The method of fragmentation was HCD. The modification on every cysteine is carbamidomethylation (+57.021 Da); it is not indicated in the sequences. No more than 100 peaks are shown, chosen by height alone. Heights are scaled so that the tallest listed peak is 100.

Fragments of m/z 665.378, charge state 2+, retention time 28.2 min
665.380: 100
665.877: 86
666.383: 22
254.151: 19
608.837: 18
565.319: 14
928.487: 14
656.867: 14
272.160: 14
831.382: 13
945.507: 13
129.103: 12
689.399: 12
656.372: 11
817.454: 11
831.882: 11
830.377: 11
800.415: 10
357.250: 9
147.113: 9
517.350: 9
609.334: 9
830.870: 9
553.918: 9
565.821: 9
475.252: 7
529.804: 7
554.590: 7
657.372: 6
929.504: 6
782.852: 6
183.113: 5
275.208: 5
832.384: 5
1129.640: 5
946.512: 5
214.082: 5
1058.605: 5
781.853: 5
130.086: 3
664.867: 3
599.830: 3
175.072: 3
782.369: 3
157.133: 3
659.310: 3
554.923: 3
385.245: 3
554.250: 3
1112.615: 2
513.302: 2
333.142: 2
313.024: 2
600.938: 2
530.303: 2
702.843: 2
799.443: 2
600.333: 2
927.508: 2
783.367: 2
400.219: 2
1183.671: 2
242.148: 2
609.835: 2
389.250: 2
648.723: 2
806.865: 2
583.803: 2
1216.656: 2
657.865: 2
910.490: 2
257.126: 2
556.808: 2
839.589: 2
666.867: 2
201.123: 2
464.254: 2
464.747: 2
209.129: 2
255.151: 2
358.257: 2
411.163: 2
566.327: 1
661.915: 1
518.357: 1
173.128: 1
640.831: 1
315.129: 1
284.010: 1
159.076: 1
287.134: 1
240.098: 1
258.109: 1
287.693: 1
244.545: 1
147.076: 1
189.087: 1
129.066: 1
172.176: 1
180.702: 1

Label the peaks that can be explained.
precursor(2+) 665.380, precursor(2+)+i 665.877, precursor(2+)+2i 666.383, b3-H2O 254.151, y11(2+) 608.837, y10(2+) 565.319, y8-NH3 928.487, precursor-NH3(2+) 656.867, b3 272.160, y8 945.507, y1-H2O 129.103, y6 689.399, precursor-H2O(2+) 656.372, y7 817.454, y7-NH3 800.415, a4 357.250, y1 147.113, y4 517.350, y11(2+)+i 609.334, y10(2+)+i 565.821, y9(2+) 529.804, precursor-NH3(2+)+i 657.372, b2-H2O 183.113, y2 275.208, y10 1129.640, y8+i 946.512, y9 1058.605, y1-NH3 130.086, y11-H2O(2+) 599.830, b4 385.245, y10-NH3 1112.615, b5 513.302, y9(2+)+i 530.303, y7-H2O 799.443, y11-H2O(2+)+i 600.333, y8-H2O 927.508, y7-H2O(2+) 400.219, internal IQ 242.148, y11(2+)+2i 609.835, y3 389.250, b11-NH3(2+) 583.803, y11 1216.656, internal QQ 257.126, y10-NH3(2+) 556.808, b2 201.123, y8-H2O(2+) 464.254, y8-NH3(2+) 464.747, b3-H2O+i 255.151, y10(2+)+2i 566.327, y4+i 518.357, a2 173.128, internal SA 159.076

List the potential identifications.
ISAIQQGDKNKK (0.99)

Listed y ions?
y1, y2, y3, y4, y6, y7, y8, y9, y10 and y11.

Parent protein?
Fanconi anemia group M protein (FANCM, Q8IYD8), residues 431 to 442.